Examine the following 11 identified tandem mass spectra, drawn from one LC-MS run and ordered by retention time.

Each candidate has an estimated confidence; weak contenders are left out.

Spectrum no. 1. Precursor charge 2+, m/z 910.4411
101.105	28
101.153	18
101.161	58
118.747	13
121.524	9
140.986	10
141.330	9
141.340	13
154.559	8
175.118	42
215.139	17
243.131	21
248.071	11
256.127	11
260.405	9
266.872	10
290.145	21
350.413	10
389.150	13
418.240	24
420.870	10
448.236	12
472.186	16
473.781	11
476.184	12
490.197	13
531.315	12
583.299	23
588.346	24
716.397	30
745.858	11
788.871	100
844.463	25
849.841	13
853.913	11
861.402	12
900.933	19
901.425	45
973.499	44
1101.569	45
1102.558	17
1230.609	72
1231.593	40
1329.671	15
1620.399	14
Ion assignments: y1+ (175.118), a2+ (215.139), b2+ (243.131), int(SC(cam)) (248.071), y2+ (290.145), int(C(cam)VE) (389.150), y3+ (418.240), b4-H2O+ (472.186), b4+ (490.197), y4+ (531.315), y5+ (588.346), y6+ (716.397), y13++ (788.871), y7+ (844.463), precursor-H2O++ (900.933), precursor-NH3++ (901.425), y8+ (973.499), y9+ (1101.569), y10+ (1230.609), y11+ (1329.671)
Proposed peptide: LESC(cam)VEQEQQGLKDR as its M+1 isotope
Posterior probability: 0.99
Cleavages seen: 12 of 14
Species: Marchantia polymorpha

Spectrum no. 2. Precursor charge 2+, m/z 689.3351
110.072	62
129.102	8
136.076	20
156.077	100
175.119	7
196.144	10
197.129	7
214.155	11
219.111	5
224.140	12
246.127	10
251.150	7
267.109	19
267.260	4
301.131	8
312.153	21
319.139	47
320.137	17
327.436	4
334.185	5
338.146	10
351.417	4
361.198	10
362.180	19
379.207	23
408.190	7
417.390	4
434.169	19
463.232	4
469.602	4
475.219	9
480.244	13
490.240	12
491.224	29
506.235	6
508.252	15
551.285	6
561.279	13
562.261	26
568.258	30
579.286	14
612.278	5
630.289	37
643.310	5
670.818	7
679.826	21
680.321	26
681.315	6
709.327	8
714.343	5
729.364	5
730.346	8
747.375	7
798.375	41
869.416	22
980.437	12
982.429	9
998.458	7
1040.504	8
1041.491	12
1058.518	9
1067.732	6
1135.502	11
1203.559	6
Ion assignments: H immonium (110.072), Y immonium (136.076), y1+ (156.077), int(PV) (197.129), a2+ (214.155), b2-H2O+ (224.140), int(LH) (251.150), int(HE) (267.109), y2-H2O+ (301.131), int(PVD) (312.153), y2+ (319.139), int(HEA-H2O) (320.137), int(HEA) (338.146), b3-H2O+ (361.198), b3-NH3+ (362.180), b3+ (379.207), y3+ (434.169), int(PVDY) (475.219), int(PAPVD) (480.244), b4-H2O+ (490.240), b4-NH3+ (491.224), b4+ (508.252), b5-H2O+ (561.279), b5-NH3+ (562.261), y10++ (568.258), b5+ (579.286), y5-H2O+ (612.278), y5+ (630.289), int(PAPVDY) (643.310), precursor-H2O++ (679.826), precursor-NH3++ (680.321), b7-H2O+ (729.364), b7-NH3+ (730.346), b7+ (747.375), y7+ (798.375), y8+ (869.416), y9-H2O+ (980.437), y9+ (998.458), b10-H2O+ (1040.504), b10-NH3+ (1041.491), b10+ (1058.518), y10+ (1135.502), b11-H2O+ (1203.559)
Proposed peptide: QLHEAPAPVDYH as its M+1 isotope
Posterior probability: 0.99
Cleavages seen: 8 of 11
Species: Marchantia polymorpha

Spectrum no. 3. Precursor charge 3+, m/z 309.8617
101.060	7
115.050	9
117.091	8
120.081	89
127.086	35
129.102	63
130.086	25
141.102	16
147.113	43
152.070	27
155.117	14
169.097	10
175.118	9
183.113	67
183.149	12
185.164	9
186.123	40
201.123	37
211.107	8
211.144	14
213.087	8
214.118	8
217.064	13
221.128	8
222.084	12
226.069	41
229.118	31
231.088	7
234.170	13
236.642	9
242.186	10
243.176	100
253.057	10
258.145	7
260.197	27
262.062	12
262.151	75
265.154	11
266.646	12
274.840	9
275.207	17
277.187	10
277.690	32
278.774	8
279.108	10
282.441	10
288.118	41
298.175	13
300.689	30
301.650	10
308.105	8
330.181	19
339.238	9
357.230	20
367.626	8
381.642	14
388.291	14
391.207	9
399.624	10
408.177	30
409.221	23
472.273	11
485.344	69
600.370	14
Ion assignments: y1-H2O+ (129.102), y1-NH3+ (130.086), y1+ (147.113), a2+ (186.123), b2+ (214.118), y4++ (243.176), y2+ (275.207), y5++ (300.689), int(PLK) (339.238), y6++ (357.230), y3+ (388.291), y4+ (485.344), y5+ (600.370)
Proposed peptide: NVLDPLKK as its M+1 isotope
Posterior probability: 0.99
Cleavages seen: 6 of 7

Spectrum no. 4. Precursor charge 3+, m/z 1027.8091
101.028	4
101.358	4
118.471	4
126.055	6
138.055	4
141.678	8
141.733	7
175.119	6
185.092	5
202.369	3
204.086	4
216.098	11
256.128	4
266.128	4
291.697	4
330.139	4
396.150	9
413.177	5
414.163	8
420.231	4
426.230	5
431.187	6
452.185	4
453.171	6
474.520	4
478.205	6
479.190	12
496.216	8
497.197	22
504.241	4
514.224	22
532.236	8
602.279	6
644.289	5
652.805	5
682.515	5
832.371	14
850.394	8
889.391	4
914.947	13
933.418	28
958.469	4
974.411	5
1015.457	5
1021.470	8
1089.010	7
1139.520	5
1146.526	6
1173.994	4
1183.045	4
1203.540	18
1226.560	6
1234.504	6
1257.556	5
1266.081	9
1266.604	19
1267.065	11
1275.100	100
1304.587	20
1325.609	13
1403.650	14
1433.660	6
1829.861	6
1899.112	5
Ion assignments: y1+ (175.119), int(PS) (185.092), b2+ (216.098), int(SPA) (256.128), b3+ (330.139), b4-H2O+ (413.177), b4-NH3+ (414.163), int(PASGL) (426.230), b4+ (431.187), a5+ (504.241), b5-H2O+ (514.224), b5+ (532.236), y11++ (602.279), y5+ (644.289), y12++ (652.805), y7+ (832.371), y18++ (914.947), y8+ (933.418), y19++ (958.469), b10-NH3+ (974.411), y9-NH3+ (1015.457), precursor-H2O+++ (1021.470), y22++ (1089.010), y23++ (1139.520), y10+ (1146.526), y24++ (1183.045), y11+ (1203.540), y25++ (1226.560), b13-H2O+ (1234.504), y26-H2O++ (1266.081), y26-NH3++ (1266.604), y26++ (1275.100), y12+ (1304.587), y27++ (1325.609), y13+ (1403.650)
Proposed peptide: QSNTTPSSTSSSSPASGLVTGNVTSTSMNHR as its M+1 isotope
Posterior probability: 0.99
Cleavages seen: 18 of 30
Species: Marchantia polymorpha

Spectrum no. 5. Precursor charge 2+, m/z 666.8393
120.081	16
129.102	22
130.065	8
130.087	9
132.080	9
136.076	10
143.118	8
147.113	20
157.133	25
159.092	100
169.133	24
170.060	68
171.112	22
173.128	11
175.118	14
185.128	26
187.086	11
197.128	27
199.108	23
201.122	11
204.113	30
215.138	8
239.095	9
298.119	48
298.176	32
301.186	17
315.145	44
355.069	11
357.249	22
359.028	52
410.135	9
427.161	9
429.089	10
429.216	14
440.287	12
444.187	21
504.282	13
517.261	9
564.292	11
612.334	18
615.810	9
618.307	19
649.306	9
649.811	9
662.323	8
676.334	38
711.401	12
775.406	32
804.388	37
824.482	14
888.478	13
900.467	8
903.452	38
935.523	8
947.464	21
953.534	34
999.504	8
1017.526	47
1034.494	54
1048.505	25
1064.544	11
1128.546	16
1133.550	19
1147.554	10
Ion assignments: y1-H2O+ (129.102), y1-NH3+ (130.087), y1+ (147.113), W immonium (159.092), b2-NH3+ (298.119), b2+ (315.145), y3+ (357.249), b3-NH3+ (427.161), y4-CH4SO+ (440.287), b3+ (444.187), y4+ (504.282), y10-H2O++ (564.292), y6-CH4SO+ (612.334), y6+ (676.334), y7-CH4SO+ (711.401), y7+ (775.406), y8-CH4SO+ (824.482), y8+ (888.478), y9-CH4SO+ (953.534), y9+ (1017.526)
Proposed peptide: WQELVGDM(ox)PLK as its M+1 isotope
Posterior probability: 0.99
Cleavages seen: 7 of 10
Species: Marchantia polymorpha

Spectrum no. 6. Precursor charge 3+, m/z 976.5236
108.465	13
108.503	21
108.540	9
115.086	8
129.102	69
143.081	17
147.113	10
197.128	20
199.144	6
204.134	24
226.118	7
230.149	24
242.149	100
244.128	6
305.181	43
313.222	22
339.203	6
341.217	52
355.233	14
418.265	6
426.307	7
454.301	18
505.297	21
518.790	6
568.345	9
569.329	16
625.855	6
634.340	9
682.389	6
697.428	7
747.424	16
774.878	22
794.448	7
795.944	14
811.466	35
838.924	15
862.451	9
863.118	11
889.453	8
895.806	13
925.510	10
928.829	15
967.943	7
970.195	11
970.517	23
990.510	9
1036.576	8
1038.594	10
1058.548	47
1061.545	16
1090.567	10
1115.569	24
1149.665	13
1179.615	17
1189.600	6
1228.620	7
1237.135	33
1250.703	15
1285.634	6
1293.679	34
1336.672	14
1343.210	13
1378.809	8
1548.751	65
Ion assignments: a2+ (115.086), y1-H2O+ (129.102), b2+ (143.081), y1+ (147.113), int(VV) (199.144), y2+ (204.134), int(PQ) (226.118), int(TK) (230.149), b3+ (242.149), int(DK) (244.128), y3+ (305.181), a4+ (313.222), int(PQL) (339.203), b4+ (341.217), y4+ (418.265), a5+ (426.307), b5+ (454.301), y5+ (505.297), b10++ (518.790), int(PQLTK) (568.345), b6+ (569.329), b12++ (625.855), y6+ (634.340), b7+ (697.428), y7+ (747.424), y14++ (774.878), b15++ (795.944), b8+ (811.466), y15++ (838.924), y8+ (862.451), y16++ (889.453), y24+++ (895.806), y25+++ (928.829), precursor-NH3+++ (970.517), y9+ (990.510), b10+ (1036.576), y19++ (1058.548), y10+ (1061.545), b20++ (1090.567), y20++ (1115.569), b11+ (1149.665), y21++ (1179.615), y11+ (1189.600), y22-NH3++ (1228.620), y22++ (1237.135), b12+ (1250.703), y23++ (1293.679), y12+ (1336.672), y24++ (1343.210), b13+ (1378.809), y14+ (1548.751)
Proposed peptide: AAVVLDKNPQLTKPDFQAQDLESITGK as its M+1 isotope
Posterior probability: 0.99
Cleavages seen: 23 of 26

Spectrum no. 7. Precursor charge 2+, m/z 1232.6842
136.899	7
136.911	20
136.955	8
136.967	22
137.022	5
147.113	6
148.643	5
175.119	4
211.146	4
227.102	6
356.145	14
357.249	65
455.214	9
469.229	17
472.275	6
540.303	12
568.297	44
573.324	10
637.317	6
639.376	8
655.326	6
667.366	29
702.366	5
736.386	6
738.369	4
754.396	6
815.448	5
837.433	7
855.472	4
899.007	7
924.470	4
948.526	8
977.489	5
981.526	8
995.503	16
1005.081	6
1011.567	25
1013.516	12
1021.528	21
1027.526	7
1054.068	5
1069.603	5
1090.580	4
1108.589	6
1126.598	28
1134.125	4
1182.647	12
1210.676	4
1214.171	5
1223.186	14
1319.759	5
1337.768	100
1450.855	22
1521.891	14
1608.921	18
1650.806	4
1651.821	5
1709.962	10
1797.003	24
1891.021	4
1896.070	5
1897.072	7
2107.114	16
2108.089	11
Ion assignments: y1+ (147.113), int(LP) (211.146), int(PE) (227.102), int(PEE) (356.145), y3+ (357.249), b4+ (455.214), int(PEEL) (469.229), y4+ (472.275), a5+ (540.303), b5+ (568.297), y5+ (573.324), int(PEELVS) (655.326), b6+ (667.366), y6+ (702.366), b7-H2O+ (736.386), b7+ (754.396), y7+ (815.448), b8-H2O+ (837.433), y17++ (899.007), b9-H2O+ (924.470), b10-H2O+ (995.503), y19++ (1005.081), y9+ (1011.567), b10+ (1013.516), b20++ (1054.068), y20++ (1069.603), b11-H2O+ (1108.589), b11+ (1126.598), y21++ (1134.125), y22++ (1182.647), precursor-H2O++ (1223.186), y12-H2O+ (1319.759), y12+ (1337.768), y13+ (1450.855), y14+ (1521.891), y15+ (1608.921), y16+ (1709.962), y17+ (1797.003), b18+ (1891.021), y18+ (1896.070), y18+ isotope (1897.072), b20+ (2107.114)
Proposed peptide: VPEELVSTSALPTKPVLETDPLK as its M+1 isotope
Posterior probability: 0.99
Cleavages seen: 18 of 22

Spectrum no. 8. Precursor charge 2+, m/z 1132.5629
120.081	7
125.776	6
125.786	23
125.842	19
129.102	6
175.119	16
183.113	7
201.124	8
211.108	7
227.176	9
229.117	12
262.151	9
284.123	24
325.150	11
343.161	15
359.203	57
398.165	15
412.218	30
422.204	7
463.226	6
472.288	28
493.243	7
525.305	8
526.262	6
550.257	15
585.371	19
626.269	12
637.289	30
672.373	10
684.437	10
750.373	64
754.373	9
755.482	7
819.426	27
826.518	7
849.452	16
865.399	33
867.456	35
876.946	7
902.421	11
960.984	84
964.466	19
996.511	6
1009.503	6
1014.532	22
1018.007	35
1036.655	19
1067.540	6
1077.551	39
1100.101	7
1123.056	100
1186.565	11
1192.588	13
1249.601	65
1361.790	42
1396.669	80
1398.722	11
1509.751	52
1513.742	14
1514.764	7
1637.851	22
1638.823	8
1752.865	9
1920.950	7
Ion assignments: F immonium (120.081), y1+ (175.119), a2+ (201.124), b2-H2O+ (211.108), b2+ (229.117), y2+ (262.151), int(PAD) (284.123), b3-H2O+ (325.150), b3+ (343.161), int(NPAD) (398.165), int(PADK) (412.218), b4-H2O+ (422.204), y4+ (463.226), b5-H2O+ (493.243), int(PADKL) (525.305), y5+ (550.257), y6+ (637.289), int(PADKLF) (672.373), y7+ (750.373), b7+ (754.373), y15++ (819.426), b8-H2O+ (849.452), y8+ (865.399), b8+ (867.456), y16++ (876.946), y18++ (960.984), y9+ (964.466), b9-H2O+ (996.511), b9+ (1014.532), y19++ (1018.007), y20++ (1067.540), y10+ (1077.551), precursor-H2O++ (1123.056), b11+ (1186.565), y11+ (1192.588), y12+ (1249.601), y13+ (1396.669), b13+ (1398.722), y14+ (1509.751), b14+ (1513.742), y15+ (1637.851), y16+ (1752.865), y18+ (1920.950)
Proposed peptide: EVNPADKLFGDLVDLSSSNSR as its M+1 isotope
Posterior probability: 0.99
Cleavages seen: 18 of 20
Species: Marchantia polymorpha

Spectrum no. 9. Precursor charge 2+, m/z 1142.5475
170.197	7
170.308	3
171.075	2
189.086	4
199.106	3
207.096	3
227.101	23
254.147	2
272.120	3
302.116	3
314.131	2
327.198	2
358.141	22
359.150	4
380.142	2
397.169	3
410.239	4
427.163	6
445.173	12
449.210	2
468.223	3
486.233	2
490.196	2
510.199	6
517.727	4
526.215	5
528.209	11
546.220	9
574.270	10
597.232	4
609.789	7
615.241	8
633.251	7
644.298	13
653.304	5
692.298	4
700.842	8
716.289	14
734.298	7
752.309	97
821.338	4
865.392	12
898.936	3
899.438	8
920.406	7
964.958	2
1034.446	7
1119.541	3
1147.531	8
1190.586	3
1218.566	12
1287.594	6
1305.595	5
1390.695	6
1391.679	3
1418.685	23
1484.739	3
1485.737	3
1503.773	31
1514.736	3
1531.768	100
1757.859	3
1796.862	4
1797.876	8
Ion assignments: y2-H2O+ (189.086), int(PE-CO) (199.106), y2+ (207.096), int(PE) (227.101), int(VNL) (327.198), int(PEM) (358.141), int(PEMS) (445.173), b3+ (449.210), y5+ (526.215), int(PEMST) (546.220), b10++ (609.789), int(PEMSTS) (633.251), b11-H2O++ (644.298), b11++ (653.304), b5+ (692.298), b12-H2O++ (700.842), y7-H2O+ (734.298), y7+ (752.309), b6+ (821.338), y8+ (865.392), b7+ (920.406), b8+ (1034.446), a9+ (1119.541), b9+ (1147.531), b10+ (1218.566), b11-H2O+ (1287.594), b11+ (1305.595), a12+ (1390.695), b12+ (1418.685), a13+ (1503.773), b13-NH3+ (1514.736), b13+ (1531.768), b15+ (1757.859)
Proposed peptide: RYENEEVNLASLIPEMSTST as its M+1 isotope
Posterior probability: 0.99
Cleavages seen: 12 of 19
Species: Marchantia polymorpha

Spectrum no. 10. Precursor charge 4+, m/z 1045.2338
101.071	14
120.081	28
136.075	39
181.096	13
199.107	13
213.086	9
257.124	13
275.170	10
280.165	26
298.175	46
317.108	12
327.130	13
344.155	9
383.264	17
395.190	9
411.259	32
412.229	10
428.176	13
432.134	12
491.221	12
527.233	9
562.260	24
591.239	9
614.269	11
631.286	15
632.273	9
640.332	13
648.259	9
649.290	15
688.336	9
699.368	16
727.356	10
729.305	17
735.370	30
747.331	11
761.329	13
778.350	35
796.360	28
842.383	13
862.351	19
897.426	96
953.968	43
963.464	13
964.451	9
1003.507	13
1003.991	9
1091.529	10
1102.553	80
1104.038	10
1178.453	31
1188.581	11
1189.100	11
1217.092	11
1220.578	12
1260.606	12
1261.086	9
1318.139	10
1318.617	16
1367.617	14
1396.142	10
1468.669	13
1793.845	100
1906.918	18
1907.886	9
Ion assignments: Q immonium (101.071), F immonium (120.081), Y immonium (136.075), int(PT-H2O) (181.096), int(PT) (199.107), int(PD) (213.086), int(QQ) (257.124), y2+ (275.170), int(PTV-H2O) (280.165), int(PTV) (298.175), int(DSGG) (317.108), int(PDN) (327.130), int(SQQ) (344.155), int(PTVI) (411.259), y3+ (412.229), int(PDNT) (428.176), b4+ (491.221), b5+ (562.260), int(PDNTY) (591.239), b6-H2O+ (631.286), b6-NH3+ (632.273), int(PDNTYG) (648.259), b6+ (649.290), y5+ (688.336), y18+++ (735.370), b7-H2O+ (778.350), b7+ (796.360), y14++ (897.426), y15++ (953.968), y7+ (963.464), y16++ (1003.507), y8+ (1091.529), y18++ (1102.553), y20++ (1188.581), y21++ (1217.092), y9+ (1220.578), y22++ (1260.606), y23++ (1318.139), y10+ (1367.617), y25++ (1396.142), y11+ (1468.669), y14+ (1793.845), y15+ (1906.918), y34++ (1907.886)
Proposed peptide: FSQQASFPDNTYGVDSGGDPTVIPDLTFEQFQEFHQK as its M+1 isotope
Posterior probability: 0.95
Cleavages seen: 22 of 36

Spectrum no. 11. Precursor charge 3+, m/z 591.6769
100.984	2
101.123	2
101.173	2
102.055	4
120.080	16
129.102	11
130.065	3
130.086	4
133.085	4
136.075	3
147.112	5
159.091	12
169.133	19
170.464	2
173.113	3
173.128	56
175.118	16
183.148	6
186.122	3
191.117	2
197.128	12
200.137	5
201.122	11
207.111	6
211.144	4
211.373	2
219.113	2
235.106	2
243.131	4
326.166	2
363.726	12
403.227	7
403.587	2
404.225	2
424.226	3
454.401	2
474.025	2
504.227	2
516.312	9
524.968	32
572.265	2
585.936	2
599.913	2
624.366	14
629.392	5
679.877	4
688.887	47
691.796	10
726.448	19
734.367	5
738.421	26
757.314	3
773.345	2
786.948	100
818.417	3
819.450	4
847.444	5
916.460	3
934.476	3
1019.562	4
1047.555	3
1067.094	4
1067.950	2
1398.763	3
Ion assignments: int(PV-CO) (169.133), a2+ (173.128), y1+ (175.118), int(IP-CO) (183.148), int(PV) (197.128), b2+ (201.122), int(IP) (211.144), y6++ (363.726), y3+ (403.227), y4+ (516.312), y14+++ (524.968), y5+ (629.392), y12-H2O++ (679.877), y12++ (688.887), y6+ (726.448), y13++ (738.421), y14++ (786.948), b9-H2O+ (916.460), b9+ (934.476), a10+ (1019.562), b10+ (1047.555)
Proposed peptide: SIPVETALTLPLLIDR with a sodium ion in place of a proton (+21.982 Da) (unlocalised)
Posterior probability: 0.90
Species: Marchantia polymorpha

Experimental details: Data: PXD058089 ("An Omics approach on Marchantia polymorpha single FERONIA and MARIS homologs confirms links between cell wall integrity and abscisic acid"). Sampled organism(s): Marchantia polymorpha. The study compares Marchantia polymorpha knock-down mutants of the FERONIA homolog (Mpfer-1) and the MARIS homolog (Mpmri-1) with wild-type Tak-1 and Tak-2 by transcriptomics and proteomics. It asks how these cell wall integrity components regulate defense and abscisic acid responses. The sample: run type: fraction series; material: thallus with rhizoids; pooled conditions: Tak-1, Tak-2, Mpfer-1, Mpmri-1; extract: strong cation exchange fractionation; fraction: SCX fraction 7. The protease used was trypsin. MS2 spectra: HCD, acquired on Q Exactive Plus.